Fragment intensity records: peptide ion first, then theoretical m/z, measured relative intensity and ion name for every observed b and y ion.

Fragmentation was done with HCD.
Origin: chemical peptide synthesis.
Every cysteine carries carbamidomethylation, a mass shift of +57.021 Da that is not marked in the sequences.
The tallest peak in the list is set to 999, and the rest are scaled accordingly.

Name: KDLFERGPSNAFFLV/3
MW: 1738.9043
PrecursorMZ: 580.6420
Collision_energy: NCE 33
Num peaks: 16
118.086 629 y1
231.170 360 y2
244.129 60 b2
357.213 30 b3
378.239 10 y3
504.282 20 b4
515.769 10 b9^2+
572.791 140 b10^2+
608.309 679 b11^2+
633.324 10 b5
681.844 999 b12^2+
755.378 539 b13^2+
789.425 30 b6
811.920 80 b14^2+
1215.612 30 b11
1362.680 10 b12

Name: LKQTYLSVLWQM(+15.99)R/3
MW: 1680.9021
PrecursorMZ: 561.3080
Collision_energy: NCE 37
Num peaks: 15
175.119 283 y1
242.186 113 b2
318.650 94 y4^2+
322.154 151 y2
370.245 113 b3
450.213 584 y3
471.293 57 b4
634.356 151 b5
636.292 999 y4
747.440 94 b6
749.376 452 y5
834.472 132 b7
848.445 57 y6
933.540 113 b8
935.477 94 y7

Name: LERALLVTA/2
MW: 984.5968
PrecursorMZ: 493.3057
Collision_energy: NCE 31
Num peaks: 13
191.103 769 y2
243.134 10 b2
290.171 20 y3
292.182 10 b5^2+
348.724 30 b6^2+
399.235 30 b3
448.782 70 b8^2+
470.272 40 b4
583.356 250 b5
696.440 999 b6
743.477 10 y7
795.509 949 b7
896.556 50 b8

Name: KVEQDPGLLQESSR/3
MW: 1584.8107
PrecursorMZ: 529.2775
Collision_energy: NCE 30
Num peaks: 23
175.119 60 y1
262.151 40 y2
300.653 10 b5^2+
303.646 60 y5^2+
349.183 290 y3
357.213 20 b3
360.188 90 y6^2+
377.690 30 b7^2+
434.232 20 b8^2+
478.226 599 y4
485.272 40 b4
490.774 20 b9^2+
493.767 70 y9^2+
600.299 240 b5
606.284 999 y5
619.325 20 b11^2+
719.368 480 y6
754.373 709 b7
832.452 50 y7
867.457 839 b8
889.474 50 y8
980.541 120 b9
986.527 20 y9

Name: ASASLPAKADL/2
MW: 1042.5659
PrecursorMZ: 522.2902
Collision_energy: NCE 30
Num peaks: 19
132.102 60 y1
159.076 120 b2
230.114 20 b3
247.129 30 y2
307.679 60 y6^2+
317.146 100 b4
364.221 20 y7^2+
430.230 40 b5
446.261 80 y4
456.743 20 b10^2+
517.298 40 y5
598.320 10 b7
614.351 999 y6
727.435 110 y7
797.452 20 b9
814.467 130 y8
885.504 60 y9
912.479 30 b10
972.536 10 y10

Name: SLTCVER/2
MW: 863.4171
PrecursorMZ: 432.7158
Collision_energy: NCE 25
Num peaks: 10
175.119 80 y1
201.123 260 b2
282.134 30 y4^2+
302.171 50 b3
304.162 50 y2
332.658 250 y5^2+
389.200 30 y6^2+
403.230 170 y3
563.261 300 y4
664.308 999 y5

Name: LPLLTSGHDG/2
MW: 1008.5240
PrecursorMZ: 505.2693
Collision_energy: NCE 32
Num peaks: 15
191.066 40 y2
211.144 819 b2
324.228 310 b3
328.125 190 y3
385.147 130 y4
410.240 30 b8^2+
437.312 60 b4
448.727 999 y9^2+
467.753 30 b9^2+
472.179 260 y5
573.226 729 y6
682.413 10 b7
686.310 929 y7
799.394 659 y8
896.447 280 y9

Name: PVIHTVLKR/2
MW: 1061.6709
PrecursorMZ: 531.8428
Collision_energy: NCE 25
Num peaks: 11
175.119 333 y1
197.128 444 b2
310.213 222 b3
377.240 333 y6^2+
433.782 999 y7^2+
447.271 222 b4
483.316 111 y8^2+
515.366 111 y4
616.414 444 y5
753.473 666 y6
866.557 444 y7

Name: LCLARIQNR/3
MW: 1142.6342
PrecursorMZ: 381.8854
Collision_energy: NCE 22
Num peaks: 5
274.122 90 b2
343.706 10 y5^2+
379.225 130 y6^2+
435.767 909 y7^2+
515.782 999 y8^2+

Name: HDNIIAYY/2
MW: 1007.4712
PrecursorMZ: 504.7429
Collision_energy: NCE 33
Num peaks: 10
182.081 859 y1
253.093 190 b2
297.156 80 b5^2+
332.674 10 b6^2+
345.145 330 y2
367.136 390 b3
480.220 999 b4
593.304 480 b5
664.341 829 b6
827.405 120 b7

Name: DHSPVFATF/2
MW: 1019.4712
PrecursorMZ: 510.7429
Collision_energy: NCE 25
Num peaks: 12
166.086 999 y1
253.093 90 b2
267.134 370 y2
338.171 30 y3
340.125 90 b3
342.161 30 b6^2+
377.680 120 b7^2+
428.203 130 b8^2+
536.246 140 b5
681.361 10 y6
683.315 200 b6
754.352 480 b7

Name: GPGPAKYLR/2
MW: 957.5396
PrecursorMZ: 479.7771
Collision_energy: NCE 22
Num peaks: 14
155.081 200 b2
175.119 180 y1
212.103 110 b3
288.203 40 y2
374.229 519 y6^2+
380.193 80 b5
402.740 999 y7^2+
451.266 549 y3
508.288 70 b6
579.361 100 y4
650.398 70 y5
747.451 220 y6
784.435 120 b8
804.473 450 y7

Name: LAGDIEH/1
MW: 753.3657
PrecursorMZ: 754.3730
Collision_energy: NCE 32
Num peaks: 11
156.077 999 y1
185.128 160 b2
242.150 60 b3
285.119 519 y2
357.177 649 b4
398.203 220 y3
470.261 60 b5
513.230 90 y4
570.252 250 y5
599.304 160 b6
641.289 140 y6

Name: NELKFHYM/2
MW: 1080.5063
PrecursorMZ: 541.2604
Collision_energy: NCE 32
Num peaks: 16
150.058 230 y1
244.093 999 b2
313.122 739 y2
357.177 350 b3
385.203 220 b6^2+
419.718 180 y6^2+
450.181 619 y3
466.735 130 b7^2+
484.239 130 y7^2+
485.272 70 b4
597.249 529 y4
632.340 170 b5
725.344 679 y5
769.399 659 b6
838.428 799 y6
967.471 180 y7